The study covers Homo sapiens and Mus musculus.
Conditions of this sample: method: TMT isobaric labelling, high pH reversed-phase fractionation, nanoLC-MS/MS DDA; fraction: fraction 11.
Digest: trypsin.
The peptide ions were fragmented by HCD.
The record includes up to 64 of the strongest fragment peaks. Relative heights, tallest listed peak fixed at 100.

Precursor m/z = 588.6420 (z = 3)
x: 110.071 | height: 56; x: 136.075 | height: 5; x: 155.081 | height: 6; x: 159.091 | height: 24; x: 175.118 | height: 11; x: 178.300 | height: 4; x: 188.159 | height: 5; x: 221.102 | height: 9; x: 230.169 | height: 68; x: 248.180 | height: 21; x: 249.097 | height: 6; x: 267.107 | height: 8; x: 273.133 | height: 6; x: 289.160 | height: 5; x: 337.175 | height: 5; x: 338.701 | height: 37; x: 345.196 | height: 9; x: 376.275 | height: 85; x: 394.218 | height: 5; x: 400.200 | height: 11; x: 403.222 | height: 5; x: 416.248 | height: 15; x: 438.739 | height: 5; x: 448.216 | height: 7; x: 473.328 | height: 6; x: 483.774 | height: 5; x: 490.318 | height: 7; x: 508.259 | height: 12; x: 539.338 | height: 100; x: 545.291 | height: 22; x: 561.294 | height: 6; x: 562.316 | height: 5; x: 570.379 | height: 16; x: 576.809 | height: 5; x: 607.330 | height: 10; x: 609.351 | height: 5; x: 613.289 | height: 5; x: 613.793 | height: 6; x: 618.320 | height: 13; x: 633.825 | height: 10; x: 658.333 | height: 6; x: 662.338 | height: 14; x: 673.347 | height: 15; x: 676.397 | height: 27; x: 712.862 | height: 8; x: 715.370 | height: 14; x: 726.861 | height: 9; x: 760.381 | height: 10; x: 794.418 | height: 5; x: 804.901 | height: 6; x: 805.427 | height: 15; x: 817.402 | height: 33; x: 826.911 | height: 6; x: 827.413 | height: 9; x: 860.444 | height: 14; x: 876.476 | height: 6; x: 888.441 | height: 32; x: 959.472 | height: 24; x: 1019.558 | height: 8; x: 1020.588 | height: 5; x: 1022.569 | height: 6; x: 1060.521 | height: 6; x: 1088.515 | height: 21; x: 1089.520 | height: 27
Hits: {"[TMT6plex]-WEQSGAAEHYK[TMT6plex]": "99%"}
Elemental formula: C74[13C]8H120N18[15N]2O23
Calculated monoisotopic mass: 1762.9044 Da
Explained intensity: 68%
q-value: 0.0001
Protein's organism: Mus musculus
Measured neutral mass: 1762.904 Da
Order not shown by the fragments: none
Annotated peaks:
x: 110.071 | height: 56 | ann: imm. H; x: 136.075 | height: 5 | ann: imm. Y; x: 155.081 | height: 6 | ann: unknown; x: 159.091 | height: 24 | ann: imm. W; x: 175.118 | height: 11 | ann: unknown; x: 178.300 | height: 4 | ann: unknown; x: 188.159 | height: 5 | ann: unknown; x: 221.102 | height: 9 | ann: unknown; x: 230.169 | height: 68 | ann: whole tag; x: 248.180 | height: 21 | ann: unknown; x: 249.097 | height: 6 | ann: int(EH-H2O); x: 267.107 | height: 8 | ann: int(EH); x: 273.133 | height: 6 | ann: unknown; x: 289.160 | height: 5 | ann: unknown; x: 337.175 | height: 5 | ann: unknown; x: 338.701 | height: 37 | ann: y3++; x: 345.196 | height: 9 | ann: unknown; x: 376.275 | height: 85 | ann: y1; x: 394.218 | height: 5 | ann: y4-H2O++; x: 400.200 | height: 11 | ann: unknown; x: 403.222 | height: 5 | ann: y4++; x: 416.248 | height: 15 | ann: b1; x: 438.739 | height: 5 | ann: y5++; x: 448.216 | height: 7 | ann: unknown; x: 473.328 | height: 6 | ann: unknown; x: 483.774 | height: 5 | ann: unknown; x: 490.318 | height: 7 | ann: unknown; x: 508.259 | height: 12 | ann: unknown; x: 539.338 | height: 100 | ann: y2; x: 545.291 | height: 22 | ann: b2; x: 561.294 | height: 6 | ann: unknown; x: 562.316 | height: 5 | ann: unknown; x: 570.379 | height: 16 | ann: unknown; x: 576.809 | height: 5 | ann: unknown; x: 607.330 | height: 10 | ann: unknown; x: 609.351 | height: 5 | ann: unknown; x: 613.289 | height: 5 | ann: b9++; x: 613.793 | height: 6 | ann: b9++ 13C; x: 618.320 | height: 13 | ann: unknown; x: 633.825 | height: 10 | ann: unknown; x: 658.333 | height: 6 | ann: unknown; x: 662.338 | height: 14 | ann: unknown; x: 673.347 | height: 15 | ann: b3; x: 676.397 | height: 27 | ann: y3; x: 712.862 | height: 8 | ann: unknown; x: 715.370 | height: 14 | ann: unknown; x: 726.861 | height: 9 | ann: unknown; x: 760.381 | height: 10 | ann: b4; x: 794.418 | height: 5 | ann: unknown; x: 804.901 | height: 6 | ann: unknown; x: 805.427 | height: 15 | ann: unknown; x: 817.402 | height: 33 | ann: b5; x: 826.911 | height: 6 | ann: unknown; x: 827.413 | height: 9 | ann: unknown; x: 860.444 | height: 14 | ann: a6; x: 876.476 | height: 6 | ann: y5; x: 888.441 | height: 32 | ann: b6; x: 959.472 | height: 24 | ann: b7; x: 1019.558 | height: 8 | ann: unknown; x: 1020.588 | height: 5 | ann: unknown; x: 1022.569 | height: 6 | ann: unknown; x: 1060.521 | height: 6 | ann: a8; x: 1088.515 | height: 21 | ann: b8; x: 1089.520 | height: 27 | ann: b8 13C